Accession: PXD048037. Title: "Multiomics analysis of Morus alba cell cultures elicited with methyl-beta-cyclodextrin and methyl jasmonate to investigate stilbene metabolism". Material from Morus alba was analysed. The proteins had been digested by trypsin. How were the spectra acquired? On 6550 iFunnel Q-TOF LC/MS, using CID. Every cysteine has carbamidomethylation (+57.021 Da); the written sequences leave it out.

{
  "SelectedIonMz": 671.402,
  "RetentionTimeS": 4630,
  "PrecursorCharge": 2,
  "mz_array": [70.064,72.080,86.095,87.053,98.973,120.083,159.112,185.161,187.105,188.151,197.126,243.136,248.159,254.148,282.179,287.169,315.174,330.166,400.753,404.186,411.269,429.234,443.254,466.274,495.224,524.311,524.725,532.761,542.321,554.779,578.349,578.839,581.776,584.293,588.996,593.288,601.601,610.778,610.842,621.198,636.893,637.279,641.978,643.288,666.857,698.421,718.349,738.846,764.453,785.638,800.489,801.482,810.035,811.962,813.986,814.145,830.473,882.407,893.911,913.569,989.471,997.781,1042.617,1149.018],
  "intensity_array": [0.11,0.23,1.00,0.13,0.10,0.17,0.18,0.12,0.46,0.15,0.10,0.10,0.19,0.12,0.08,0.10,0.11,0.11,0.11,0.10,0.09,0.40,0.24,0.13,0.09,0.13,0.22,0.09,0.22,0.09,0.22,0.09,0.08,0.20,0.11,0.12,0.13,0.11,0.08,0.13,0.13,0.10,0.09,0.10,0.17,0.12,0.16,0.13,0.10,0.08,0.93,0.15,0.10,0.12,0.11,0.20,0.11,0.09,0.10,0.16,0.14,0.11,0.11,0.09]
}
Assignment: VSLEIPVTLVSGK
Probability: 90%
Mods: none | Theoretical neutral mass: 1340.7915 Da | Explained intensity: 44% | Bonds covered: 4 of 12 | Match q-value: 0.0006 | Observed mass: 1340.789 Da | Residues the ladder does not order: V1-S2, P6-K13
Peak labels:
m/z 70.064: P immonium
m/z 72.080: V immonium
m/z 86.095: L/I immonium
m/z 159.112: a2+
m/z 187.105: b2+
m/z 243.136: LE internal
m/z 282.179: b3-H2O+
m/z 330.166: SLE internal
m/z 400.753: y8++
m/z 429.234: b4+
m/z 524.311: b5-H2O+
m/z 542.321: b5+
m/z 578.349: y11++
m/z 800.489: y8+
m/z 913.569: y9+
m/z 1042.617: y10+